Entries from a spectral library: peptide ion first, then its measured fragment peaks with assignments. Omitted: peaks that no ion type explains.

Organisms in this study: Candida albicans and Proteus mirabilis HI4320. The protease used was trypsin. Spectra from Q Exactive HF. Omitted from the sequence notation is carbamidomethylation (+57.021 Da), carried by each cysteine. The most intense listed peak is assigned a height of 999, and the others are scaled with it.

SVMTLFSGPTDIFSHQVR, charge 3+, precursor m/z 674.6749
159.113 <999> = a2
120.081 <664> = imm. F
773.402 <431> = y6
187.108 <382> = b2
626.338 <245> = y5
215.085 <232> = internal MT-H2O
187.144 <228> = internal TL-CO
886.489 <222> = y7
175.119 <180> = y1
1001.518 <147> = y8
155.082 <146> = internal GP
233.095 <132> = internal MT
1343.671 <125> = y12
539.306 <123> = y4
314.136 <121> = internal PTD
215.139 <114> = internal TL
402.244 <108> = y3
401.186 <107> = b4-H2O
1256.648 <99> = y11
127.087 <94> = internal GP-CO
205.100 <87> = internal MT-CO
274.191 <73> = y2
Match confidence: 0.99